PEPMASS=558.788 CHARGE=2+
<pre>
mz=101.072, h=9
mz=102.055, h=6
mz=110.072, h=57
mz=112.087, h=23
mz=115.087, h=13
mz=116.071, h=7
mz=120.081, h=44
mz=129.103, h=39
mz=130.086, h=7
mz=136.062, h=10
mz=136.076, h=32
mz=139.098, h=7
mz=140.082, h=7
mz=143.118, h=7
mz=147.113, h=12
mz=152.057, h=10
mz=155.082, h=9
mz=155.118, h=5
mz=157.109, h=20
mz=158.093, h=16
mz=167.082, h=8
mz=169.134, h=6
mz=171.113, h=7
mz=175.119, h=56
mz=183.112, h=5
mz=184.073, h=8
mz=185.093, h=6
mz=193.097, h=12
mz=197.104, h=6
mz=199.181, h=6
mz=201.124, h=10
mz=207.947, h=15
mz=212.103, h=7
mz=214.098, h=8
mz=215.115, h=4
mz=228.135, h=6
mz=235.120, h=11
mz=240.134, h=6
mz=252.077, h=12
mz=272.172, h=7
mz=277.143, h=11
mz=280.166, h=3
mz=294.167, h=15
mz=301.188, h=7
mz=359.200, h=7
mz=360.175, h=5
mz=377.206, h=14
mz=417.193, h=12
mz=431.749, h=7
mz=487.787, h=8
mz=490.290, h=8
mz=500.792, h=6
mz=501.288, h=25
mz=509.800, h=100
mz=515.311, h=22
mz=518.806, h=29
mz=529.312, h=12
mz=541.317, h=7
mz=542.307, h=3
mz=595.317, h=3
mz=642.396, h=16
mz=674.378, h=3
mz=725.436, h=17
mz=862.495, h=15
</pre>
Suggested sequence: RHT(ph)LPSLGR
Conf.: very high, 99%
PTMs: phosphorylation on T3 | Chemical formula: C44H78N17O15P | Calculated monoisotopic mass: 1115.5601 Da | Intensity explained: 44% | Bonds covered: 4 of 8 | Measured neutral mass: 1115.561 Da | Order taken from the database: R1-H2, P5-G8
Peak assignments:
110.072 imm. H
112.087 imm. R-17
157.109 y1-18
158.093 y1-17
175.119 y1
215.115 y2-17
277.143 b2-17
294.167 b2
377.206 b3-98
431.749 y8-98(2+)
490.290 b4-98
509.800 precursor-98(2+)
529.312 y5
642.396 y6
674.378 b6-98
725.436 y7-98
862.495 y8-98

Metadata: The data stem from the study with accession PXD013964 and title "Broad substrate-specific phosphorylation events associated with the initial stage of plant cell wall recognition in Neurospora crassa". In terms of species, the sample is from Neurospora crassa. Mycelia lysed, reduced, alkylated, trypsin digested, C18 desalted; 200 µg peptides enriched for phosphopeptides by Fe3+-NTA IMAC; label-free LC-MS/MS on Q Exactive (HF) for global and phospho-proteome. Sample conditions: strain: FGSC 2489; genotype: wild type; medium: Vogel's salts, pre-grown on 2% sucrose; treatment: cellobiose; dose: 0.5%; time: 2 minute; extract: IMAC phosphopeptide enrichment.